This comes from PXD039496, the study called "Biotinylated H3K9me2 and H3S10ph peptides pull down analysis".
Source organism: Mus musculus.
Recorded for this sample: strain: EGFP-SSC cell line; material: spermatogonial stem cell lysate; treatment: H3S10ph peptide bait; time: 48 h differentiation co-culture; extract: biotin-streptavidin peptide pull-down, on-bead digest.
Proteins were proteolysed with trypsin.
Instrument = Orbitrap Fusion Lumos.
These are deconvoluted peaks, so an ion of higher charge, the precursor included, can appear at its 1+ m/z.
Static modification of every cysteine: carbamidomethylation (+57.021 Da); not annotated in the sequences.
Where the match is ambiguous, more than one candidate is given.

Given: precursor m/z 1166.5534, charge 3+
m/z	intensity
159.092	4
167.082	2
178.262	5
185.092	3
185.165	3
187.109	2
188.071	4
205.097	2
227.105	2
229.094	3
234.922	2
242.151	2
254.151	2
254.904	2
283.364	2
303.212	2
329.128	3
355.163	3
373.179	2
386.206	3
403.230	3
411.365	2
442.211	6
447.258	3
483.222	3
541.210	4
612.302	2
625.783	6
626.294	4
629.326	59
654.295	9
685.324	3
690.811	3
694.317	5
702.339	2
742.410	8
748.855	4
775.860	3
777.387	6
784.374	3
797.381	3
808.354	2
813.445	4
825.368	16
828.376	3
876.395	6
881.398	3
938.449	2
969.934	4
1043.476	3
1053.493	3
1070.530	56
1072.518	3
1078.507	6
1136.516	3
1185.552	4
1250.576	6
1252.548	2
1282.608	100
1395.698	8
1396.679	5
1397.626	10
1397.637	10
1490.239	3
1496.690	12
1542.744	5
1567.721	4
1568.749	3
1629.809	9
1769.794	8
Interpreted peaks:
internal VS 187.109
internal PE 227.105
b2 229.094
internal QI 242.151
internal PGV 254.151
internal PCA 329.128
internal PEQ 355.163
y3-NH3 386.206
y3 403.230
internal PCAL 442.211
internal VSFL 447.258
internal PEQQ 483.222
internal PDPCA 541.210
y5-NH3 612.302
b12²⁺ 625.783
y5 629.326
internal PDPCAL 654.295
b13-NH3²⁺ 690.811
b6 694.317
y6 742.410
b14²⁺ 748.855
b15-NH3²⁺ 775.860
b15²⁺ 784.374
b7-NH3 808.354
y7 813.445
b7 825.368
b17-H2O²⁺ 876.395
b19-NH3²⁺ 969.934
b20-NH3²⁺ 1043.476
y9-NH3 1053.493
y9 1070.530
b10 1078.507
y10 1185.552
b12 1250.576
y11 1282.608
y12 1395.698
b13 1397.626
b14 1496.690
y13 1542.744
b15 1567.721
y14 1629.809
b17 1769.794
Call: NNSQIHMPGVGDFVASDVSFLPDPCALPEQQK
How sure: almost certain, 99%
PTMs: only the fixed ones | Chemical formula: C152H233N41O50S2 | Error: -0.2 ppm | Matched intensity: 82% | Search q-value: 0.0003 | Taxon: Mus musculus | Observed mass: 3496.638 Da | Residues the ladder does not order: S3-H6, P8-V10, G11-D12, S16-D17, P24-C25, P28-E29, Q30-K32